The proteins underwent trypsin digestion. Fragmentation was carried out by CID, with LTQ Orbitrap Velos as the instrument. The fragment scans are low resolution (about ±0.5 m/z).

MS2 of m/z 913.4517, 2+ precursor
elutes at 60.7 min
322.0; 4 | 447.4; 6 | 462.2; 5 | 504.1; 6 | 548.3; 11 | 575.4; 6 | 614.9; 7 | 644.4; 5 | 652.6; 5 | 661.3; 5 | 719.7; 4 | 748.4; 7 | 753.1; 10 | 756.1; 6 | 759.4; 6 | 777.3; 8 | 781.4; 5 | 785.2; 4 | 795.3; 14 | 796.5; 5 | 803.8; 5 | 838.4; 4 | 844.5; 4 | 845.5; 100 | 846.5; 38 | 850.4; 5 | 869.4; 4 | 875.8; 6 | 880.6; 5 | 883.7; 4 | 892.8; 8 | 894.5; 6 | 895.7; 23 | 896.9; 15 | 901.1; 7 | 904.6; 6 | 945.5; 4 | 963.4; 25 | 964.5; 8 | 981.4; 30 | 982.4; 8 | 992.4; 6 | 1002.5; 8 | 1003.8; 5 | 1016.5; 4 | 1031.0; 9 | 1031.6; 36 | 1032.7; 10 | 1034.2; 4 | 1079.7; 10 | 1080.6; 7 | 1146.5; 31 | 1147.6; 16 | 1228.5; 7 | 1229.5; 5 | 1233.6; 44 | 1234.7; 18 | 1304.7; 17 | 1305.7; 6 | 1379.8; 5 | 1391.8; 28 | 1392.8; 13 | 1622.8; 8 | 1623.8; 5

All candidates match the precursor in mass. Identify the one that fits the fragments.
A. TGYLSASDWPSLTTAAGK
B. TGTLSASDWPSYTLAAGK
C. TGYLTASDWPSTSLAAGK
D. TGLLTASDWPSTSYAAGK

Candidate A: TGYLSASDWPSLTTAAGK.

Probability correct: 0.99
Annotation: {"b3": 322.0, "y5": 447.4, "b5-H2O": 504.1, "y6": 548.3, "b6-H2O": 575.4, "y7-NH3": 644.4, "y7": 661.3, "y8": 748.4, "y15++": 753.1, "b8-H2O": 777.3, "b8": 795.3, "y9": 845.5, "y9 13C": 846.5, "precursor-H2O++": 904.6, "b9-H2O": 963.4, "b9-H2O 13C": 964.5, "b9": 981.4, "b9 13C": 982.4, "y10": 1031.6, "y10 13C": 1032.7, "y11": 1146.5, "y12": 1233.6, "y12 13C": 1234.7, "y13": 1304.7, "y13 13C": 1305.7, "b13": 1379.8, "y14": 1391.8, "y14 13C": 1392.8, "b16": 1622.8, "b16 13C": 1623.8}